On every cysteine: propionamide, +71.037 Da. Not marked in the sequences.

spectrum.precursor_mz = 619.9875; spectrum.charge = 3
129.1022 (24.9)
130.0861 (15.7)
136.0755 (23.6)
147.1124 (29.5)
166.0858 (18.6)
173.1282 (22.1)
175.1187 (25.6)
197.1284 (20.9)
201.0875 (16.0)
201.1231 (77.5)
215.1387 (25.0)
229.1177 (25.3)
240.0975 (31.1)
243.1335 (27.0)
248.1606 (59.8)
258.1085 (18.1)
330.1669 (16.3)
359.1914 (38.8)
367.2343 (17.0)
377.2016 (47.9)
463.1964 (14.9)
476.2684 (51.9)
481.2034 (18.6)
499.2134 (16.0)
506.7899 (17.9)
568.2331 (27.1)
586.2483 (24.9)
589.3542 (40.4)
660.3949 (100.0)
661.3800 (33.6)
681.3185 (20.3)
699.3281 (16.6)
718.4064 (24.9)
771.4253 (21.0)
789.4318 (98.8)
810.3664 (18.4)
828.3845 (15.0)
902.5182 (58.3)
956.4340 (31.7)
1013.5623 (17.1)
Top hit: EGPSQSLEQLEALVETK
How sure: 0.99
Other contenders: none close
Precursor error: +2.1 ppm; Explained intensity: 84%; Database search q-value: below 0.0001
Marked peaks:
129.1022 (24.9) [y(1)-H2O]
130.0861 (15.7) [y(1)-NH3]
136.0755 (23.6) [unassigned]
147.1124 (29.5) [y(1)]
166.0858 (18.6) [unassigned]
173.1282 (22.1) [internal SL-CO]
175.1187 (25.6) [unassigned]
197.1284 (20.9) [unassigned]
201.0875 (16.0) [internal EA]
201.1231 (77.5) [internal SL]
215.1387 (25.0) [internal LE-CO]
229.1177 (25.3) [internal VE]
240.0975 (31.1) [internal EQ-H2O]
243.1335 (27.0) [internal LE]
248.1606 (59.8) [y(2)]
258.1085 (18.1) [internal EQ]
330.1669 (16.3) [internal SLE]
359.1914 (38.8) [y(3)-H2O]
367.2343 (17.0) [unassigned]
377.2016 (47.9) [y(3)]
463.1964 (14.9) [unassigned]
476.2684 (51.9) [y(4)]
481.2034 (18.6) [b(5)-H2O]
499.2134 (16.0) [b(5)]
506.7899 (17.9) [y(9)-H2O++]
568.2331 (27.1) [b(6)-H2O]
586.2483 (24.9) [b(6)]
589.3542 (40.4) [y(5)]
660.3949 (100.0) [y(6)]
661.3800 (33.6) [unassigned]
681.3185 (20.3) [b(7)-H2O]
699.3281 (16.6) [b(7)]
718.4064 (24.9) [unassigned]
771.4253 (21.0) [y(7)-H2O]
789.4318 (98.8) [y(7)]
810.3664 (18.4) [b(8)-H2O]
828.3845 (15.0) [unassigned]
902.5182 (58.3) [y(8)]
956.4340 (31.7) [b(9)]
1013.5623 (17.1) [y(9)-NH3]

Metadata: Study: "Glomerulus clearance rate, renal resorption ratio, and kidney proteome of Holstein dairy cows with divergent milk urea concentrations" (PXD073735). Organism: Bos taurus. The study asks why Holstein dairy cows with high milk urea concentrations have lower renal clearance of urea, uric acid and creatinine. It compares renal clearance and the kidney cortex and medulla proteome of 9 high-milk-urea cows with 9 low-milk-urea cows kept on the same diet. Recorded for this sample: strain: German Holstein; material: kidney cortex and medulla; medium: total mixed ration, 15% crude protein. Enzyme: trypsin. Spectra were acquired on Q Exactive HF.